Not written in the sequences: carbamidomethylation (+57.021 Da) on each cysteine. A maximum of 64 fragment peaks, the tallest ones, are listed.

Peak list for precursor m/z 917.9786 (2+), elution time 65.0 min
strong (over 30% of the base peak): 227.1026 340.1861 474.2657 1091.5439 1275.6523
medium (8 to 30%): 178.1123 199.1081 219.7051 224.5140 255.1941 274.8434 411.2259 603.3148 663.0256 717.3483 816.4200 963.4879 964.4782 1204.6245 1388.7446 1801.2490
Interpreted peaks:
| m/z | ion |
|---|---|
| 474.2657 | y4 |
| 717.3483 | y6 |
| 816.4200 | y7 |
| 963.4879 | y8 |
| 1091.5439 | y9 |
| 1204.6245 | y10 |
| 1275.6523 | y11 |
| 1388.7446 | y12 |
| 199.1081 | int. PT |
| 227.1026 | int. PE |
| 340.1861 | int. PEI |
Likeliest peptide: GYPEIALQFVQDPTTR
How sure: fairly confident
Close rivals: -
PTMs: none
Theoretical neutral mass: 1833.9261 Da
Precursor mass error: +9.0 ppm
Bonds covered: 8 of 15
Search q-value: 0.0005
Protein match: Coatomer subunit alpha (SMACR_03535, A0A8S8ZZB5)
Measured neutral mass: 1833.943 Da
Order taken from the database: G1-E4, Q11-D12, P13-R16

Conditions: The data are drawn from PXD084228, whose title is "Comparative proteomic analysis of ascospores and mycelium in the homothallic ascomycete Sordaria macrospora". Organism: Sordaria macrospora. Sample conditions: genotype: wild type; medium: SWG medium. Digestion enzyme: trypsin. Instrument: Q Exactive HF (fragmentation by HCD).